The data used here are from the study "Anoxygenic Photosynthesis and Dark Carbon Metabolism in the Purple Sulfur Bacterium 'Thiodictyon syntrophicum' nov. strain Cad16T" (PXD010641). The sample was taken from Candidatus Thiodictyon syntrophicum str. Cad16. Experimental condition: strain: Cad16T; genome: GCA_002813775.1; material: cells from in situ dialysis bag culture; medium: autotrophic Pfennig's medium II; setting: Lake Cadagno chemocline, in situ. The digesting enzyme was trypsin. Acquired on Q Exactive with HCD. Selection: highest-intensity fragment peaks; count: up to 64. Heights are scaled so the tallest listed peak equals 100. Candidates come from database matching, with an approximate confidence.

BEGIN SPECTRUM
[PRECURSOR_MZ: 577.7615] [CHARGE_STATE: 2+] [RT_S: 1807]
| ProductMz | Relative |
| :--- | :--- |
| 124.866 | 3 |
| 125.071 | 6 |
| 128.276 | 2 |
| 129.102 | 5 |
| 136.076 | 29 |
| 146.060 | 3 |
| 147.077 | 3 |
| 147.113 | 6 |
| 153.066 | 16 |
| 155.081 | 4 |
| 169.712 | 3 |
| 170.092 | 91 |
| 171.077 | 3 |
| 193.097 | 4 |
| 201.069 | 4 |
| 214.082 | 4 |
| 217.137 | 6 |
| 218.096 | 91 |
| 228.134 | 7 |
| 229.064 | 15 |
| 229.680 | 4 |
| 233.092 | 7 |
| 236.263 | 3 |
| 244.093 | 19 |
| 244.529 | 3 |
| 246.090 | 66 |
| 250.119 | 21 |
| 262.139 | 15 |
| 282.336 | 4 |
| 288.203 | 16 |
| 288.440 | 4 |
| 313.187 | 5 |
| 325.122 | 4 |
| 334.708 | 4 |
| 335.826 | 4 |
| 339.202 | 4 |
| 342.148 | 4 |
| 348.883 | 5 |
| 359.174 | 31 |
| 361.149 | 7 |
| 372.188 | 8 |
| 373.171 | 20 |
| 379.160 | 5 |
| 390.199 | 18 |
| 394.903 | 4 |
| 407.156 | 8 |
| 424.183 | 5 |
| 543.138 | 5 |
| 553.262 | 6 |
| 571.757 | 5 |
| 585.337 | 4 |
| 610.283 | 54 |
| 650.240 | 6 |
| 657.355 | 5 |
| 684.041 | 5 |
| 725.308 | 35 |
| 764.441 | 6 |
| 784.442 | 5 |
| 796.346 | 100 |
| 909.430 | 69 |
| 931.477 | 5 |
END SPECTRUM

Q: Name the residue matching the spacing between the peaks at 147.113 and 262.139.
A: Spacing 115.026 -> aspartate (D), residue mass 115.027.

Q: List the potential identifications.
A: NMIADGYQDK
Confidence: 99%

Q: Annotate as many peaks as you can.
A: 129.10 = y1-H2O; 136.08 = immonium Y; 147.11 = y1; 218.10 = a2; 229.06 = b2-NH3; 244.09 = internal-QD; 246.09 = b2; 262.14 = y2; 342.15 = b3-NH3; 359.17 = b3; 372.19 = y3-H2O; 373.17 = y3-NH3; 390.20 = y3; 407.16 = internal-YQD; 553.26 = y4; 610.28 = y5; 725.31 = y6; 796.35 = y7; 909.43 = y8

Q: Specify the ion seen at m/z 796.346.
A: m/z 796.346 is y7: the last 7 residues (ADGYQDK), charge 1+.

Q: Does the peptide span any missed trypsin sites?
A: Missed cleavages: none.

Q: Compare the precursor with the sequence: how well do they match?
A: The m/z should be 577.7610 in theory, so the error is +0.9 ppm.